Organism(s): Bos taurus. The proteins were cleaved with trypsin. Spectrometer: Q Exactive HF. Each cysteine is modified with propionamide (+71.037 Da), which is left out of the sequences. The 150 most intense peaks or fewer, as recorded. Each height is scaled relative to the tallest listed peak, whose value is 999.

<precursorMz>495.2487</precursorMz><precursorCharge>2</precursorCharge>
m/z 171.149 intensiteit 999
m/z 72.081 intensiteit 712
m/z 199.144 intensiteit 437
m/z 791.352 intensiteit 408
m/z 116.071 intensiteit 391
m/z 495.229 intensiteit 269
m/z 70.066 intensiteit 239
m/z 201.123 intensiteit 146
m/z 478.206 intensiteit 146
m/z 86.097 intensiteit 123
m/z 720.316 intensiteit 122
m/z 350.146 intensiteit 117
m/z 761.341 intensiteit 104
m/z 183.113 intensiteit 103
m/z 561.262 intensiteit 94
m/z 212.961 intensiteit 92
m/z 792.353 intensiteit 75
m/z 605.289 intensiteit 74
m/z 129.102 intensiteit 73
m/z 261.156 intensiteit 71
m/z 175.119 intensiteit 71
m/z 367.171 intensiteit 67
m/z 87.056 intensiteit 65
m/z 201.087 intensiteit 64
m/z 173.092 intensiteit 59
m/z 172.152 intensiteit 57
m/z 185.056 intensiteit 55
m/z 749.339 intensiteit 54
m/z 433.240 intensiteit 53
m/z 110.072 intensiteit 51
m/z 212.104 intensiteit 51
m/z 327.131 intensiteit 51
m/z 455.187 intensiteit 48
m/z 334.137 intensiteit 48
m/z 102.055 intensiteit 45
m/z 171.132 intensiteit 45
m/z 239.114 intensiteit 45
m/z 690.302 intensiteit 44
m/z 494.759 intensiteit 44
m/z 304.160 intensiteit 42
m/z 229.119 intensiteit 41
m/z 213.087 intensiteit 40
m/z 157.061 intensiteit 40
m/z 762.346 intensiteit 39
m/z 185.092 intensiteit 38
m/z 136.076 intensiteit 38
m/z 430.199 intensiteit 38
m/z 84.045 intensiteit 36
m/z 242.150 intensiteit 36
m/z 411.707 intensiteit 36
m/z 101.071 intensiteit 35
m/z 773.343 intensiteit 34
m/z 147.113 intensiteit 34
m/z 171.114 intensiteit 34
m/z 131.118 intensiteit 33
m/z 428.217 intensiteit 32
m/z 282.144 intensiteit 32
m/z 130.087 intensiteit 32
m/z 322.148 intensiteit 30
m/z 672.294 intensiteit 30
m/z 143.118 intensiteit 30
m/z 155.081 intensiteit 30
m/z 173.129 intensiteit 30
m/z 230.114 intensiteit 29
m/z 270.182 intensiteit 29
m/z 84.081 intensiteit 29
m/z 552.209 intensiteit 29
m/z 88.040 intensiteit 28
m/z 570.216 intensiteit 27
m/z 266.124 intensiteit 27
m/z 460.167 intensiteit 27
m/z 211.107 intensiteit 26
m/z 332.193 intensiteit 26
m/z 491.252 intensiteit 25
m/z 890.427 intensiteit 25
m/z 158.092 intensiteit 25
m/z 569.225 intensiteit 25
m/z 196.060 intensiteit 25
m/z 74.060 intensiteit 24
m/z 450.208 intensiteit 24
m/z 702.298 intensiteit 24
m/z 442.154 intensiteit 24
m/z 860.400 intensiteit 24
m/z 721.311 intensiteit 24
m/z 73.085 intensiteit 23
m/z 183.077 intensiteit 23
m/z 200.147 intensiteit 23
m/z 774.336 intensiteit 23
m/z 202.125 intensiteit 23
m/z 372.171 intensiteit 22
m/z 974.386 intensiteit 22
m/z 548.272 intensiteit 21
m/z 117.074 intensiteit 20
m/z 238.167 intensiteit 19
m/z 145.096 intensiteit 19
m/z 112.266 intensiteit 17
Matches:
#1 VVAN(deam)GDTANK [0.99]
Monoisotopic mass: 988.4825 Da; Error: +0.3 ppm; Bonds covered: 9 of 9; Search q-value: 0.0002; Protein match: Methylthioribose-1-phosphate isomerase (MRI1, Q2NL31); Protein's organism: Bos taurus; Measured neutral mass: 988.483 Da
Fragment matches: 72.081: immonium V, 73.085: immonium V isotope, 74.060: immonium T, 84.081: immonium K-NH3, 87.056: immonium N, 88.040: immonium D, 129.102: y_1-H2O, 130.087: y_1-NH3, 143.118: internal VA-CO, 145.096: internal TA-CO, 147.113: y_1, 155.081: internal TA-H2O, 171.114: internal VA, 171.149: a_2, 172.152: a_2 isotope, 173.092: internal TA, 199.144: b_2, 200.147: b_2 isotope, 261.156: y_2, 266.124: y_5-NH3++, 270.182: b_3, 332.193: y_3, 433.240: y_4, 548.272: y_5, 605.289: y_6, 720.316: y_7, 773.343: y_8-H2O, 791.352: y_8, 792.353: y_8 isotope, 890.427: y_9